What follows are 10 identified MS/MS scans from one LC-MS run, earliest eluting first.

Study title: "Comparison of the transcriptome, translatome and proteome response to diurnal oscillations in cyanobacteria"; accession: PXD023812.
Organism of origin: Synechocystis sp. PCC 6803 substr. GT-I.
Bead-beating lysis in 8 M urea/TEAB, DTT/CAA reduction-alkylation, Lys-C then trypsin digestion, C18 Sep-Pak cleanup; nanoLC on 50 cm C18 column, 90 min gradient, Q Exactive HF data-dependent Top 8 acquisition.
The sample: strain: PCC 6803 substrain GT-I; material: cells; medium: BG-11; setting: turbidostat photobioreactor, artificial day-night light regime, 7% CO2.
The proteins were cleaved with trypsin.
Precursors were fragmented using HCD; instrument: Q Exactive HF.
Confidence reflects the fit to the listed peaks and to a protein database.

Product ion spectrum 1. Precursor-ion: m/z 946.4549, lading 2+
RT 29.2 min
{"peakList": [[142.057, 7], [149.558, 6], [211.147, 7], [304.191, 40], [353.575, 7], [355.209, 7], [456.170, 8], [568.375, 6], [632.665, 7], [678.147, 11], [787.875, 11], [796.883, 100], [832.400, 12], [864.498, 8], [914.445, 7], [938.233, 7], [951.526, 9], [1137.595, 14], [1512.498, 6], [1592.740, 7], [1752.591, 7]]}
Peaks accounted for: y3 355.209; PEND internal 456.170; y15-H2O(2+) 787.875; y15(2+) 796.883; y16(2+) 832.400; y8 864.498; y9 951.526; y11 1137.595; y15 1592.740
Proposed peptide: EVAPENDGESPEAVIHAK
Probability correct: 0.90
PTMs: none; Error: -0.4 ppm

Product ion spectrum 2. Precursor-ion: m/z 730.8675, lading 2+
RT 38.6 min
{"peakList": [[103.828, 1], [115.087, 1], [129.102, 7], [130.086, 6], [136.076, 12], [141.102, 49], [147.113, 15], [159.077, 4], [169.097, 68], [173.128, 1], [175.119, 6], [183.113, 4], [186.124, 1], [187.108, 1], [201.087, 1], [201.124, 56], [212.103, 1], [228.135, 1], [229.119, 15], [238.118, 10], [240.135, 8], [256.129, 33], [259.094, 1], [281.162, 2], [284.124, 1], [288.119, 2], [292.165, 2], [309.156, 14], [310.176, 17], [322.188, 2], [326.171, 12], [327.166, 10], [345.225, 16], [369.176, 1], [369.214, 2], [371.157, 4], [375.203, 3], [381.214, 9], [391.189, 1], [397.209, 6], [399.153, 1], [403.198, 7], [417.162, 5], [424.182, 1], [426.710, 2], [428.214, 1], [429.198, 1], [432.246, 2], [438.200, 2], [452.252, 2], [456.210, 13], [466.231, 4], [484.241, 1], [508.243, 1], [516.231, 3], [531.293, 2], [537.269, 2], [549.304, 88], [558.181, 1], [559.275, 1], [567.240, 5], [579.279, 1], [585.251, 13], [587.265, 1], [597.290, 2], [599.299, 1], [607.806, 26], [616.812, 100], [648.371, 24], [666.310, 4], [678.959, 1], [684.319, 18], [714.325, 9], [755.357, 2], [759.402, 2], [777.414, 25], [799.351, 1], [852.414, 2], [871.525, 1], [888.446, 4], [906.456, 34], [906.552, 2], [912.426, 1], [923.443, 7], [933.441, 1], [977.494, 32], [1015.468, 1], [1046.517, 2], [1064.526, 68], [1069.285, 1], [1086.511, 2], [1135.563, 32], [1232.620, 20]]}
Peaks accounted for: y1-H2O 129.102; y1-NH3 130.086; imm Y 136.076; PA-CO internal 141.102; y1 147.113; AS internal 159.077; PA internal 169.097; AE internal 201.087; a2 201.124; b2 229.119; PAS-H2O internal 238.118; PAA internal 240.135; PAS internal 256.129; EE internal 259.094; SAE internal 288.119; y2-H2O 292.165; y2 310.176; b3 326.171; PASA internal 327.166; a4 369.214; y3 381.214; b4 397.209; PAAY internal 403.198; SAEE internal 417.162; AEEV internal 429.198; y4 452.252; PASAE internal 456.210; b5-H2O 466.231; b5 484.241; b6-H2O 537.269; y5 549.304; y11-H2O(2+) 559.275; PASAEE internal 585.251; y12-H2O(2+) 607.806; y12(2+) 616.812; y6 648.371; b7-H2O 666.310; b7 684.319; y7-H2O 759.402; y7 777.414; y8-H2O 888.446; y8 906.456; b9 912.426; y9 977.494; y10-H2O 1046.517; y10 1064.526; y11 1135.563; y12 1232.620
Proposed peptide: DLPASAEEVPAAYK
Probability correct: 0.99
PTMs: none; Error: +0.7 ppm

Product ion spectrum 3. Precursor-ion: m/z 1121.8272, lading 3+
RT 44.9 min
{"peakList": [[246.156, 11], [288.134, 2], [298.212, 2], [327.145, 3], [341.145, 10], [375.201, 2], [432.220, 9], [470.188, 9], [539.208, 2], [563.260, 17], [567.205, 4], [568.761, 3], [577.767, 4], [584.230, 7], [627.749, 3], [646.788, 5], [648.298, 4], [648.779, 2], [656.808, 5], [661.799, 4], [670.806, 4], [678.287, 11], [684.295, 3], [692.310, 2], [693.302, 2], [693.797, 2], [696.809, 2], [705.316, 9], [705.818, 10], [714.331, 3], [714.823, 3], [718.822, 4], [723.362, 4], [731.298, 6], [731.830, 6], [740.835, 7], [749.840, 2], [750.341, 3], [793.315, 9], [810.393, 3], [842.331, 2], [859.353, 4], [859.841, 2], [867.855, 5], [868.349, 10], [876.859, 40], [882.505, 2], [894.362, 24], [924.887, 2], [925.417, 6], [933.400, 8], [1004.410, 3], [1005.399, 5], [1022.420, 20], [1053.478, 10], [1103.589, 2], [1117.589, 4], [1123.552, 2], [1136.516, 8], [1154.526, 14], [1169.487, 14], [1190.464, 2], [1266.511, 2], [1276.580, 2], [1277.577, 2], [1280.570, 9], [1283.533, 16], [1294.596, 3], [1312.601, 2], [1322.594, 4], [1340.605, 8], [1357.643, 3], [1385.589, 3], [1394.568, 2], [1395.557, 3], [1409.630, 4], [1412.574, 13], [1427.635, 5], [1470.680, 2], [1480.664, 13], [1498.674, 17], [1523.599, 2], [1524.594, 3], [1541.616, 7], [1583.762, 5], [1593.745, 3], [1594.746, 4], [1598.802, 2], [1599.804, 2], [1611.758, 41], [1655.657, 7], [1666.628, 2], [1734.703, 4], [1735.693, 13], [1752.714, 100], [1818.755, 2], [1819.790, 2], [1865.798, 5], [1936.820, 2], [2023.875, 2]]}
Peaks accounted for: y2 246.156; TW internal 288.134; b3 298.212; PNE internal 341.145; y3 375.201; y4 432.220; PNEE internal 470.188; y5 563.260; b10-H2O(2+) 568.761; b10(2+) 577.767; PNEEN internal 584.230; b11-H2O(2+) 661.799; b11(2+) 670.806; y6 678.287; b12-H2O(2+) 705.316; b12-H2O(2+)+i 705.818; b6 723.362; PNEENF internal 731.298; b13-H2O(2+) 740.835; b13(2+) 749.840; b13(2+)+i 750.341; y7 793.315; b7 810.393; y15-H2O(2+) 867.855; y15-NH3(2+) 868.349; y15(2+) 876.859; y8 894.362; y16-NH3(2+) 924.887; b8 925.417; y16(2+) 933.400; y9-H2O 1004.410; y9-NH3 1005.399; y9 1022.420; b9 1053.478; b10-H2O 1136.516; b10 1154.526; y10 1169.487; y11-NH3 1266.511; b22-NH3(2+) 1277.577; y11 1283.533; a11 1312.601; b11-H2O 1322.594; b11 1340.605; y12-H2O 1394.568; y12-NH3 1395.557; b12-H2O 1409.630; y12 1412.574; b12 1427.635; a13 1470.680; b13-H2O 1480.664; b13 1498.674; y13-H2O 1523.599; y13-NH3 1524.594; y13 1541.616; a14 1583.762; b14-H2O 1593.745; b14-H2O+i 1594.746; b14 1611.758; y14 1655.657; y15-H2O 1734.703; y15-NH3 1735.693; y15 1752.714; y16 1865.798; y17 1936.820; y18 2023.875
Proposed peptide: LLAC[Carbamidomethyl]QHSDQTWSALPNEENFQTDDMGEAR
Probability correct: 0.99
PTMs: carbamidomethylation on C4; Error: +0.9 ppm

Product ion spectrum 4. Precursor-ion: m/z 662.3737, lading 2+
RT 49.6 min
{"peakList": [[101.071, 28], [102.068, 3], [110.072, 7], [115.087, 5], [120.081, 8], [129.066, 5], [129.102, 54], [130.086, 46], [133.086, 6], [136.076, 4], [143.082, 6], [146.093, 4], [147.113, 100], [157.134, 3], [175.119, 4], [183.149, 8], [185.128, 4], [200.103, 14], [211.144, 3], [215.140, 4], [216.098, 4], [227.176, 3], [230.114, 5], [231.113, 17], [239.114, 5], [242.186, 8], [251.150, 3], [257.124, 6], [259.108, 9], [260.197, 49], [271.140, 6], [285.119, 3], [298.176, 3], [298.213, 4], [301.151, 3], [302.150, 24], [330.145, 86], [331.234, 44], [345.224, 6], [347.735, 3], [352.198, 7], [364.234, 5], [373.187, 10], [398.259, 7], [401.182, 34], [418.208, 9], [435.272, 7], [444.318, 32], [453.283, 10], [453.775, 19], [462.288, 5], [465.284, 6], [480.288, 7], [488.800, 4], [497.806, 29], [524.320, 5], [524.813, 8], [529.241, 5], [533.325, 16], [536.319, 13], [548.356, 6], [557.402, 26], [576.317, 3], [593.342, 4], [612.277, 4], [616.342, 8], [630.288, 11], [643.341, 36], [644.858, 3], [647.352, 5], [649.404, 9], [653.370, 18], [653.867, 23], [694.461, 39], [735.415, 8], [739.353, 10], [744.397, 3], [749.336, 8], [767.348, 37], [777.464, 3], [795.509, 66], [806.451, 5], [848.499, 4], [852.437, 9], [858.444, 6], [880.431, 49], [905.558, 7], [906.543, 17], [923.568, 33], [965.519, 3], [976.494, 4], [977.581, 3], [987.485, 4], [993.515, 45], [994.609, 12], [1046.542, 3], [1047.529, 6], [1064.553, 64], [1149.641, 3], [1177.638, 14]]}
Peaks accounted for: imm Q 101.071; imm H 110.072; AA-CO internal 115.087; imm F 120.081; y1-H2O 129.102; y1-NH3 130.086; AA internal 143.082; y1 147.113; LA-CO internal 157.134; LA internal 185.128; AQ internal 200.103; LL internal 227.176; QT internal 230.114; a2 231.113; TH internal 239.114; y2-H2O 242.186; HL internal 251.150; b2 259.108; y2 260.197; AAQ internal 271.140; LLA internal 298.213; AQT internal 301.151; a3 302.150; b3 330.145; y3 331.234; y6(2+) 347.735; THL internal 352.198; HLL internal 364.234; a4 373.187; y7(2+) 398.259; b4 401.182; FAAQ internal 418.208; HLLA internal 435.272; y4 444.318; y8-H2O(2+) 453.283; y8-NH3(2+) 453.775; y8(2+) 462.288; THLL internal 465.284; y9-H2O(2+) 488.800; y9(2+) 497.806; y10-H2O(2+) 524.320; y10-NH3(2+) 524.813; b5 529.241; y10(2+) 533.325; y5 557.402; b6-H2O 612.277; b6 630.288; precursor-H2O(2+) 653.370; precursor-NH3(2+) 653.867; y6 694.461; a7 739.353; b7-H2O 749.336; b7 767.348; y7 795.509; a8 852.437; b8 880.431; y8-H2O 905.558; y8-NH3 906.543; y8 923.568; a9 965.519; b9-NH3 976.494; y9-NH3 977.581; b9 993.515; y9 994.609; b10-H2O 1046.542; b10-NH3 1047.529; b10 1064.553; a11 1149.641; b11 1177.638
Proposed peptide: [Gln->pyro-Glu]-QFAAQTHLLALK
Probability correct: 0.99
PTMs: cyclisation to pyroglutamate on the N-terminus; Error: -1.4 ppm

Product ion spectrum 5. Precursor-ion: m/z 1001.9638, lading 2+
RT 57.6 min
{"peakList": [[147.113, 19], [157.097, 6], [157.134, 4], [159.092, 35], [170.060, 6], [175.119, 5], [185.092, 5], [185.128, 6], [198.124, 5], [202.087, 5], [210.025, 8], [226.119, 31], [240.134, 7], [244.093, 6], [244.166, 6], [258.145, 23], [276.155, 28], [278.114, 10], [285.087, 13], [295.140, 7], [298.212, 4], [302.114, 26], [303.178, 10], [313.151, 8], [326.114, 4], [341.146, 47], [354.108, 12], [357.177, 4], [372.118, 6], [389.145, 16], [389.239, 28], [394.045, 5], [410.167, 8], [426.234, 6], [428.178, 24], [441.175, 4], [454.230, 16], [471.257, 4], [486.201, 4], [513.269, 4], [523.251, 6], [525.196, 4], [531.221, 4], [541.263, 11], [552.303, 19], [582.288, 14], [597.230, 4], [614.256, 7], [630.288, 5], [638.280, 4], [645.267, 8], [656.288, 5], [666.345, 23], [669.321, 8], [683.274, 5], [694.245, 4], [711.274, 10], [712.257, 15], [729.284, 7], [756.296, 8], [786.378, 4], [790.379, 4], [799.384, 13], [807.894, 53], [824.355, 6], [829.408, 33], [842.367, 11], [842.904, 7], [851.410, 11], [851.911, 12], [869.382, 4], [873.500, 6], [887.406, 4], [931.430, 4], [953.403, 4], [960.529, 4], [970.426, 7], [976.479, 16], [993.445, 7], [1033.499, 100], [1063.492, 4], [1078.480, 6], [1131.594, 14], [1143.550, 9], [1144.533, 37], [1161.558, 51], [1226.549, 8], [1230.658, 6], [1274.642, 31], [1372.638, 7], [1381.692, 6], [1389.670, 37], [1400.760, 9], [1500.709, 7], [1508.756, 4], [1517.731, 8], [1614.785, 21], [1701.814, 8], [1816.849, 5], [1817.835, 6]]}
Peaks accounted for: y1 147.113; SP-CO internal 157.097; imm W 159.092; SP internal 185.092; PQ-CO internal 198.124; PQ internal 226.119; QD internal 244.093; y2-H2O 258.145; y2 276.155; YN internal 278.114; SPQ-H2O internal 295.140; b2 302.114; SPQ internal 313.151; PQD internal 341.146; QDL internal 357.177; b3 389.145; y3 389.239; DSPQ internal 428.178; YNY internal 441.175; PQDL internal 454.230; b4 486.201; y4 552.303; PQDLQ internal 582.288; b5-NH3 597.230; b5 614.256; y5 666.345; b6-H2O 711.274; b6-NH3 712.257; b6 729.284; y13-NH3(2+) 799.384; y13(2+) 807.894; b7-H2O 824.355; y6 829.408; b7 842.367; y14-NH3(2+) 842.904; y14(2+) 851.410; y14(2+)+i 851.911; b8-NH3 953.403; b8 970.426; y7 976.479; precursor-NH3(2+) 993.445; y8 1033.499; y9-H2O 1143.550; y9-NH3 1144.533; y9 1161.558; y10 1274.642; y11-NH3 1372.638; y11 1389.670; y12-NH3 1500.709; y12 1517.731; y13 1614.785; y14 1701.814; y15 1816.849
Proposed peptide: WDSPQDLQGFYNYIEK
Probability correct: 0.99
PTMs: none; Error: +1.1 ppm

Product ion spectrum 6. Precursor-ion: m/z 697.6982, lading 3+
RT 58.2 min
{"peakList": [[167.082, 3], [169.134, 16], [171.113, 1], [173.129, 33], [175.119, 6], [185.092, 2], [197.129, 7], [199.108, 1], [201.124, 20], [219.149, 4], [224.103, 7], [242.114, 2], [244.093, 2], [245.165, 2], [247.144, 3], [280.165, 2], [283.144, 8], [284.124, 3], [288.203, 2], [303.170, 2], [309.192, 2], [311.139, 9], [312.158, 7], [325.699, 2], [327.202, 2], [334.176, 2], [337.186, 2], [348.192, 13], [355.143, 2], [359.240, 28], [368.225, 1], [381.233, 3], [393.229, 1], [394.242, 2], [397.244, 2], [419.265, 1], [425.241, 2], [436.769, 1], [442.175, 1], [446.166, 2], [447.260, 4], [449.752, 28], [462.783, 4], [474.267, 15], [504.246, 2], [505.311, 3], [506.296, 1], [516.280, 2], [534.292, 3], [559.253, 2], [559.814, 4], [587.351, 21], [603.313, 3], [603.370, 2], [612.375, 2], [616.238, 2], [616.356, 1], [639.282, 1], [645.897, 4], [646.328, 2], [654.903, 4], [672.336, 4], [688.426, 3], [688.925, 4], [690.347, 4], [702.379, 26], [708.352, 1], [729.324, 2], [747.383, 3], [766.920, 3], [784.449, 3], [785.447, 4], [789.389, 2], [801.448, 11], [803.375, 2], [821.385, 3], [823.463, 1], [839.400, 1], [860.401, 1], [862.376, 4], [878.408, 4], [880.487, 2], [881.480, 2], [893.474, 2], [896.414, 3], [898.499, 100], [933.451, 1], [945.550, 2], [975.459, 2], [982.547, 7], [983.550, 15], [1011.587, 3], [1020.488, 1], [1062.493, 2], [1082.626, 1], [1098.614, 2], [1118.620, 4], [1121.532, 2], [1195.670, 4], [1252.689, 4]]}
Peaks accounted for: y1 175.119; y2 288.203; b4 446.166; b5 559.253; y9(2+) 559.814; y10(2+) 616.356; y13(2+) 766.920; y14(2+) 823.463; y15(2+) 880.487; y7 893.474; y9 1118.620
Proposed peptide: [Gln->pyro-Glu]-QGYNLDSVLPKDEVVYLR
Probability correct: 0.90
PTMs: cyclisation to pyroglutamate on the N-terminus; Error: +2.1 ppm
Probably mixed in: TVFVSSSMGPSIPVDINALR [z=3] - b2 201.124; b3 348.192; y3 359.240; b4 447.260; b5 534.292; b8 839.400; b9 896.414

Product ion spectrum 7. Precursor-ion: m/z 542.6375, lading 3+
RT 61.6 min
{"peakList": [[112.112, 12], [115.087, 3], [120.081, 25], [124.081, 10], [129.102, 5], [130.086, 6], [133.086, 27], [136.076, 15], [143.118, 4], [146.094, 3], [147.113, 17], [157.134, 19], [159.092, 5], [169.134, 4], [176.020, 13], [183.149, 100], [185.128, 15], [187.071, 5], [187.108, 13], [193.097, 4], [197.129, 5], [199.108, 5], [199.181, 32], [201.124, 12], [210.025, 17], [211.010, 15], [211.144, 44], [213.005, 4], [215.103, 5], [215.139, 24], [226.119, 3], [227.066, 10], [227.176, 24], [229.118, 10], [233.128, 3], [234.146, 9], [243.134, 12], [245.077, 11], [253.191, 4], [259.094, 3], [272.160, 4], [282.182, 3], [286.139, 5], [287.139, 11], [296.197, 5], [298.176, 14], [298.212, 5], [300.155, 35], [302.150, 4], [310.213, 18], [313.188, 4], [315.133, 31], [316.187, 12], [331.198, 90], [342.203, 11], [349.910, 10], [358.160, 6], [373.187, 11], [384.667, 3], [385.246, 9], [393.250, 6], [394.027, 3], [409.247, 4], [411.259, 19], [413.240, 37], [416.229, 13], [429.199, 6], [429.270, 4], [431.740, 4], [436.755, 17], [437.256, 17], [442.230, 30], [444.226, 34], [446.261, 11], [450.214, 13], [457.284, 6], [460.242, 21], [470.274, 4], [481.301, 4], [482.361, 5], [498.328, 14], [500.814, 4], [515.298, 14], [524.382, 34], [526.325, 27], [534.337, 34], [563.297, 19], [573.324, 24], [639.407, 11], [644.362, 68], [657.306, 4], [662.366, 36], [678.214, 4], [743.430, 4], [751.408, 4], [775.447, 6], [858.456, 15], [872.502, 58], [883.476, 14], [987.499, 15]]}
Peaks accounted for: y1-H2O 129.102; y1-NH3 130.086; y1 147.113; a2 199.181; b2 227.176; y2 234.146; DVA internal 286.139; b3 298.212; LAD internal 300.155; y3-H2O 313.188; y3 331.198; DLL internal 342.203; LED internal 358.160; a4 385.246; b4 413.240; y4-H2O 442.230; y4 460.242; a5 498.328; b5 526.325; y5 573.324; b6 639.407; y6 644.362; y7 743.430; y8 858.456; b8 883.476; y9 987.499
Proposed peptide: ILADLLEDVAIEPSK
Probability correct: 0.99
PTMs: none; Error: -1.0 ppm

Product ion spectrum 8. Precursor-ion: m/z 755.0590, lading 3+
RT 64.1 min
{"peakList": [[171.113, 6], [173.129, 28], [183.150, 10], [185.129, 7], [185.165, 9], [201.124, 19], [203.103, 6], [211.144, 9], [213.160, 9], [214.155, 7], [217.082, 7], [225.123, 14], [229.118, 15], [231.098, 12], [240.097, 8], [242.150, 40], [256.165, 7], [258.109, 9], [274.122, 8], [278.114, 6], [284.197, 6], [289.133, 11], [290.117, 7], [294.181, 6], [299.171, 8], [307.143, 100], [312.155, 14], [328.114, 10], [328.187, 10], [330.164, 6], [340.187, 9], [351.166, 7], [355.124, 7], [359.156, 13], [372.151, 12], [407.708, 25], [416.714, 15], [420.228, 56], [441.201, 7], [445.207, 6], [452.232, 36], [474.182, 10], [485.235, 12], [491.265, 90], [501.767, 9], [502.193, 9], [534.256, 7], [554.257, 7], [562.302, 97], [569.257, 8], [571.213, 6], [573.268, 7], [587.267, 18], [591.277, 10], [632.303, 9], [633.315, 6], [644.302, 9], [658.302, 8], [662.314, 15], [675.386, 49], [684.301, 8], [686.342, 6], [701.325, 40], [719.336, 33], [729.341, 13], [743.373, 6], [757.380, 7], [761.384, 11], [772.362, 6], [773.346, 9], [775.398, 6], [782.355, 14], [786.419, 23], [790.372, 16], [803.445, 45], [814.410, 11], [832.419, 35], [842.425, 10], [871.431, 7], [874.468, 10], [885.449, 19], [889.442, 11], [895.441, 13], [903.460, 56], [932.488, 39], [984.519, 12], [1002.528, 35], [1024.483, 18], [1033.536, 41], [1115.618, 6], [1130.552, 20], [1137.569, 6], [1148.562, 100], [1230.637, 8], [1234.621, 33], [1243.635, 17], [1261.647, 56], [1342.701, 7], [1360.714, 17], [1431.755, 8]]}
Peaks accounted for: AV internal 171.113; SL-CO internal 173.129; LA internal 185.129; VL-CO internal 185.165; SL internal 201.124; TE-CO internal 203.103; VL internal 213.160; a2 214.155; DT internal 217.082; b2-NH3 225.123; LD internal 229.118; TE internal 231.098; EQ-H2O internal 240.097; b2 242.150; IAA internal 256.165; EQ internal 258.109; LC[Carbamidomethyl] internal 274.122; LAV internal 284.197; y2-H2O 289.133; y2-NH3 290.117; b3 299.171; y2 307.143; LDT-H2O internal 312.155; VLD internal 328.187; LDT internal 330.164; TEQ internal 359.156; QGAD internal 372.151; y3 420.228; DTEQ internal 474.182; b5 485.235; y4 491.265; y5 562.302; b6 632.303; y6 675.386; b7-H2O 701.325; b7 719.336; y7-NH3 786.419; y7 803.445; b8-H2O 814.410; b8 832.419; b9-H2O 885.449; b9 903.460; y8 932.488; b10-H2O 984.519; b10 1002.528; y9 1033.536; b11 1115.618; y10-H2O 1130.552; y10 1148.562; b12 1230.637; y11-H2O 1243.635; y11 1261.647; y12-H2O 1342.701; y12 1360.714; y13 1431.755
Proposed peptide: IQGADFSLAVLDTEQIAALC[Carbamidomethyl]K
Probability correct: 0.99
PTMs: carbamidomethylation on C20; Error: -0.6 ppm

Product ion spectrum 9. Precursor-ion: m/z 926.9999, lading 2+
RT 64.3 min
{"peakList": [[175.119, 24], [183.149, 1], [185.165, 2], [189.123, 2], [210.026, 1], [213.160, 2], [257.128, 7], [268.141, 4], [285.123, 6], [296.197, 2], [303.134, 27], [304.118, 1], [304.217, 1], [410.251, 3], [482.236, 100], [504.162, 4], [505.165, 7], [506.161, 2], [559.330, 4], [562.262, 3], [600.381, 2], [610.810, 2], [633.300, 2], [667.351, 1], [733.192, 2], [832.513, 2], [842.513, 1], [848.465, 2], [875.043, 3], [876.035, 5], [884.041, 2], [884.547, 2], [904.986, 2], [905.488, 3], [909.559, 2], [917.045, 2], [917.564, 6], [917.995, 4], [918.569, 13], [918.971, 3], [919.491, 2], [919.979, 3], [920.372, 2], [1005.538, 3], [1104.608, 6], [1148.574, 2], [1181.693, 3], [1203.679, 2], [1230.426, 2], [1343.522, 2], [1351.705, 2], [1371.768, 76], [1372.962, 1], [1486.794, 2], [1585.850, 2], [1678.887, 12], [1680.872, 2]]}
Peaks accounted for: y1 175.119; IV-CO internal 185.165; IV internal 213.160; b2 268.141; b4 482.236; b5-NH3 562.262; b12-H2O(2+) 610.810; b6-NH3 633.300; b13-H2O(2+) 667.351; b8 848.465; precursor-H2O(2+) 917.995; y9 1005.538; y10 1104.608; y11 1203.679; b13 1351.705; y13 1371.768; y14 1486.794; y15 1585.850; b16 1678.887
Proposed peptide: [Gln->pyro-Glu]-QRVDPAVVSAMTLIVDR
Probability correct: 0.99
PTMs: cyclisation to pyroglutamate on the N-terminus; Error: -1.3 ppm

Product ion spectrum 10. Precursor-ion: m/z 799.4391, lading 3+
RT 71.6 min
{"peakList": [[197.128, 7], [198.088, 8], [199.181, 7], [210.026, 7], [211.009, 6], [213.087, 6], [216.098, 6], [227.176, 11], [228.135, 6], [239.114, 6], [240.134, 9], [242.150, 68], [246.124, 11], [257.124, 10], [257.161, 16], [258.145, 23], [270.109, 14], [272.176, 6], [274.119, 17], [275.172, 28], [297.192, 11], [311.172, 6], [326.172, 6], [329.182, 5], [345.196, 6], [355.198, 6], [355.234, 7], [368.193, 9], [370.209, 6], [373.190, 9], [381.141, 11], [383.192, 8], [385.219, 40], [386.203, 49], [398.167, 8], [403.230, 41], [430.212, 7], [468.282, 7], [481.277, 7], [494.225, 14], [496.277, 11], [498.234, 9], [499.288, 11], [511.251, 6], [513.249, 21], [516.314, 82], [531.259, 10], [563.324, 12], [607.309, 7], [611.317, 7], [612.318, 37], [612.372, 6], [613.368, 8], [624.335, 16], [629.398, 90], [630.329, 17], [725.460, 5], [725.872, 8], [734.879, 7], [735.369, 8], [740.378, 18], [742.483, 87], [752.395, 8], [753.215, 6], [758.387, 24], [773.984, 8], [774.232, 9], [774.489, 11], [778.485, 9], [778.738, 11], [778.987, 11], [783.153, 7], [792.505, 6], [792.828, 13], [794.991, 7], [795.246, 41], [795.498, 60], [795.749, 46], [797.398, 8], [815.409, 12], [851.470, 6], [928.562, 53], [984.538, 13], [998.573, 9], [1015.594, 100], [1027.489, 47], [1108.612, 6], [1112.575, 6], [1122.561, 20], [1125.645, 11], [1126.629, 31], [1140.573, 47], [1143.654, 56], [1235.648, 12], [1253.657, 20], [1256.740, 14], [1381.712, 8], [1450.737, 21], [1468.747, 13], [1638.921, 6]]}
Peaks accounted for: QS-H2O internal 198.088; LL-CO internal 199.181; PD internal 213.087; QS internal 216.098; LL internal 227.176; VQ internal 228.135; b3 242.150; SW-CO internal 246.124; QQ internal 257.124; y2-H2O 257.161; y2-NH3 258.145; GPD internal 270.109; SW internal 274.119; y2 275.172; TVQ-H2O internal 311.172; PDL internal 326.172; TVQ internal 329.182; a4 345.196; LLQ internal 355.234; LQQ internal 370.209; b4 373.190; GPDL internal 383.192; y3-H2O 385.219; y3-NH3 386.203; QGPD internal 398.167; y3 403.230; b5 430.212; y4-NH3 499.288; b6-H2O 513.249; y4 516.314; b6 531.259; y9-H2O(2+) 563.324; b7-H2O 612.318; y5-NH3 612.372; y5 629.398; b7 630.329; y6-NH3 725.460; b8-H2O 740.378; y6 742.483; b8 758.387; b9-H2O 797.398; b9 815.409; y7 928.562; y8-NH3 998.573; y8 1015.594; b11 1027.489; a12 1112.575; b12-H2O 1122.561; y9-H2O 1125.645; y9-NH3 1126.629; b12 1140.573; y9 1143.654; b13-H2O 1235.648; b13 1253.657; y10 1256.740; b14 1381.712; b15-H2O 1450.737; b15 1468.747; y14 1638.921
Proposed peptide: AGLMGTVQGPDLLQSWLLLQQK
Probability correct: 0.99
PTMs: none; Error: +0.9 ppm